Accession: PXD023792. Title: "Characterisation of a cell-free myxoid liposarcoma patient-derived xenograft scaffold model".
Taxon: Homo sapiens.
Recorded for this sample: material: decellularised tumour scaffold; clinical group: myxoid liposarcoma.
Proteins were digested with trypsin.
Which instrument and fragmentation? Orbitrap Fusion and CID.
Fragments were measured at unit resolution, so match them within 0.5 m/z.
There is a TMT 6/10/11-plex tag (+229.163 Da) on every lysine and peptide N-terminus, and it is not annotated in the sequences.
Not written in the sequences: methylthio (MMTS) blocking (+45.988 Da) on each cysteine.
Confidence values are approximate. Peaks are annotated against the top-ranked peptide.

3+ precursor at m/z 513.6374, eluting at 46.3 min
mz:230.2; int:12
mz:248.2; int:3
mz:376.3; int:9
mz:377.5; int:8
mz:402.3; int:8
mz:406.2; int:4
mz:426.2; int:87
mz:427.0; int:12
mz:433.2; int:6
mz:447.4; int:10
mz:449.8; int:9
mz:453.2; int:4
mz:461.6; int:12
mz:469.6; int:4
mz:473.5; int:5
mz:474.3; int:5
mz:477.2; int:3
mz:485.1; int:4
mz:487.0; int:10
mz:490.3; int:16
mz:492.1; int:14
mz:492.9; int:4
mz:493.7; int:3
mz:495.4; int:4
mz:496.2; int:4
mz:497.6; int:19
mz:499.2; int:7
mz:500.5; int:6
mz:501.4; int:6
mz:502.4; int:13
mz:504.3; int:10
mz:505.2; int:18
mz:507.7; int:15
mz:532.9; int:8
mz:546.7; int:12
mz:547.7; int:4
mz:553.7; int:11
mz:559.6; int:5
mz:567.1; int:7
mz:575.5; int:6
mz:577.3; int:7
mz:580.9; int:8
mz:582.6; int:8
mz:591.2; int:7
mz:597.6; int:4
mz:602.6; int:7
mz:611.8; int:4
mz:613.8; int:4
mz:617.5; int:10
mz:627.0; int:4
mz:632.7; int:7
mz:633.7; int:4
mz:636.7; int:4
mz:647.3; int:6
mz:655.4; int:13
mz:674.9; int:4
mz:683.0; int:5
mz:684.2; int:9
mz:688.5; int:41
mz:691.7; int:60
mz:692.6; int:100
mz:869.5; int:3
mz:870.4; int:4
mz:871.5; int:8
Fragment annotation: 426.2 b3^2, 688.5 y5, 490.3 b5^2, 507.7 precursor-H2O^3, 546.7 b6^2, 447.4 y2, 617.5 y4, 376.3 y1, 402.3 y6^2, 582.6 b7^2, 580.9 y7^2
Peptide: CKDAGLAK
Chance of being right: 99%
Lower-ranked matches: none in contention
Modifications: only the fixed ones
Formula: C58[13C]12H122N13[15N]3O17S2
Error: -1.6 ppm
Cleavages seen: 7 of 7
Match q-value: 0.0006
Residues whose order the peaks leave open: none